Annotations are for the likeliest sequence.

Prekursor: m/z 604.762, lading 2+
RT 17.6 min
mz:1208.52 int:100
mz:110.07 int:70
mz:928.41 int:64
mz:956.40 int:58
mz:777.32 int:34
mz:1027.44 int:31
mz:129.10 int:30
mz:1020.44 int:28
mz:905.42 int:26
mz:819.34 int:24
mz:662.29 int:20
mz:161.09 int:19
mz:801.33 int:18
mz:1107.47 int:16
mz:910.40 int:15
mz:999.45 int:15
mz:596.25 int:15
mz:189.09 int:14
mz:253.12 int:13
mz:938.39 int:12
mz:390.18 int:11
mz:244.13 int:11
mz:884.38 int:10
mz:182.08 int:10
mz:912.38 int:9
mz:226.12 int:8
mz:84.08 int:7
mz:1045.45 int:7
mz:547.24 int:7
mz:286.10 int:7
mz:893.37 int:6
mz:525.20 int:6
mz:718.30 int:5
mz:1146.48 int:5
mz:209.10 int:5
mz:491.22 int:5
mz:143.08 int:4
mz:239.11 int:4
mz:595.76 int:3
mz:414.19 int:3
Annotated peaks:
  84.08 imm K-17
  110.07 imm H
  161.09 a2
  182.08 y1
  189.09 b2
  209.10 HA internal
  239.11 TH internal
  244.13 DK internal
  253.12 y2
  286.10 b3-18
  390.18 y3
  491.22 y4
  547.24 b5
  595.76 p-18^2
  596.25 p-17^2
  662.29 y6
  718.30 b7
  777.32 y7
  801.33 b8-18
  819.34 b8
  905.42 y8
  928.41 a9
  938.39 b9-18
  956.40 b9
  999.45 a10
  1020.44 y9
  1027.44 b10
  1107.47 y10
  1208.52 p
Candidate sequences:
- TSDKDGNTHAY 99%
Calculated mass: 1207.5105 Da
Matched intensity: 86%
Backbone bonds with an ion: 9 of 10
Taxon: Homo sapiens
Measured neutral mass: 1207.509 Da
Residues the ladder does not order: G6-N7

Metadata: The sample comes from Homo sapiens. Undigested sample; no protease applied. MS used: orbitrap.